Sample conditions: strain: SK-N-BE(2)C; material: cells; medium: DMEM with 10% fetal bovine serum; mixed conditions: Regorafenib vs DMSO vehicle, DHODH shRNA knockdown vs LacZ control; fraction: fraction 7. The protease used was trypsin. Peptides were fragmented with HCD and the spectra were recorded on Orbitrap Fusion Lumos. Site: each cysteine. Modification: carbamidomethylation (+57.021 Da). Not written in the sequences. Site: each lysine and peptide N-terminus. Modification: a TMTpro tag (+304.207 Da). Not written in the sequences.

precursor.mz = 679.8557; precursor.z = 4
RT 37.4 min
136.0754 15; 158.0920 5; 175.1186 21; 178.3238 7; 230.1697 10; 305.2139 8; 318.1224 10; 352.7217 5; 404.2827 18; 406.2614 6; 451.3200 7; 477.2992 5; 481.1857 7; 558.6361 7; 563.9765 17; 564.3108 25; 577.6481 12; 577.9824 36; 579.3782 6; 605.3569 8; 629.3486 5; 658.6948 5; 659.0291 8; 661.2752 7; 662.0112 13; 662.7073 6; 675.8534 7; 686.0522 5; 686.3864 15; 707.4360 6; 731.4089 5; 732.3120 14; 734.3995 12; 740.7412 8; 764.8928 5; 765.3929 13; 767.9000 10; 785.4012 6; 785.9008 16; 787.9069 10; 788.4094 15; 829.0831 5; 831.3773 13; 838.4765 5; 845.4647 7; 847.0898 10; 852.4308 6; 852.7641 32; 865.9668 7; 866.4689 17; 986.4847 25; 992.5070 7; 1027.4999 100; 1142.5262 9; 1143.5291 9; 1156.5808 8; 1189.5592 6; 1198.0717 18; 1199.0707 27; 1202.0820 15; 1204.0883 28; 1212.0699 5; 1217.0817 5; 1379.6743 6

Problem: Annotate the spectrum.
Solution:
y1: 175.12
y4: 661.28
y5: 732.31
y6: 831.38
y8: 1027.50
y9: 1142.53
y11^2: 865.97
y11^3: 577.65
b1: 406.26
b2: 477.30
b3: 605.36
b4: 734.40
b6: 986.48
b9^2: 845.46
b9^3: 563.98
b11^3: 629.35
b13^3: 686.05
y1-NH3: 158.09
y2-NH3: 318.12
y3-NH3: 481.19
imm(Y): 136.08
whole tag: 305.21
b9^3 13C: 564.31
y9 13C: 1143.53

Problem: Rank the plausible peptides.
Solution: TAQEHDKRDPVVAYYCR, almost certain

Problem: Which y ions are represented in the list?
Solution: y1, y4, y5, y6, y8, y9 and y11.